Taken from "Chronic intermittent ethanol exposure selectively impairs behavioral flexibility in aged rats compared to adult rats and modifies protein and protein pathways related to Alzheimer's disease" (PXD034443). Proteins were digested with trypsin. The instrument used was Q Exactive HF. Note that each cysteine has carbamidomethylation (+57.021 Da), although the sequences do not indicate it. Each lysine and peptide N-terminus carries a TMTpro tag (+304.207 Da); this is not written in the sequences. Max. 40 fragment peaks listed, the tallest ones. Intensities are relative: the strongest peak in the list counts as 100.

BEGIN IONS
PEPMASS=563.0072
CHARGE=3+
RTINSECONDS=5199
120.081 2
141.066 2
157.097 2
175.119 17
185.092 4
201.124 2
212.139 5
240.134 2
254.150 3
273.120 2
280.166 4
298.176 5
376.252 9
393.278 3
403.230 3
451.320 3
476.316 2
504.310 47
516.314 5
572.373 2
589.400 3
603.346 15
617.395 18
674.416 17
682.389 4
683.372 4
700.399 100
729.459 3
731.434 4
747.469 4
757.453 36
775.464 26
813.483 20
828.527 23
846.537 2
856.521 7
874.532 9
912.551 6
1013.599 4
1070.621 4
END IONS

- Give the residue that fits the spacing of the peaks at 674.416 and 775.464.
  The residue mass of threonine (T) is 101.048, which matches the gap of 101.048.

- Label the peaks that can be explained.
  {"175.12": "y(1)", "403.23": "y(3)", "516.31": "y(4)", "603.35": "y(5)", "700.40": "y(6)", "813.48": "y(7)", "912.55": "y(8)", "1013.60": "y(9)", "1070.62": "y(10)", "376.25": "b(1)", "504.31": "b(2)", "617.40": "b(3)", "674.42": "b(4)", "775.46": "b(5)", "874.53": "b(6)", "273.12": "y(2)-NH3", "682.39": "y(6)-H2O", "683.37": "y(6)-NH3", "757.45": "b(5)-H2O", "856.52": "b(6)-H2O", "476.32": "a(2)", "589.40": "a(3)", "747.47": "a(5)", "846.54": "a(6)", "157.10": "internal PS-CO", "185.09": "internal PS", "201.12": "internal TV", "280.17": "internal LPS-H2O", "298.18": "internal LPS"}

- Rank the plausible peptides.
  1. AQIGTVLPSLIDR: very high, 99%

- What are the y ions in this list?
  y1, y3, y4, y5, y6, y7, y8, y9 and y10.

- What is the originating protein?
  Cytoplasmic linker associated protein 1 (Clasp1, F1LNQ9), residues 87 to 99.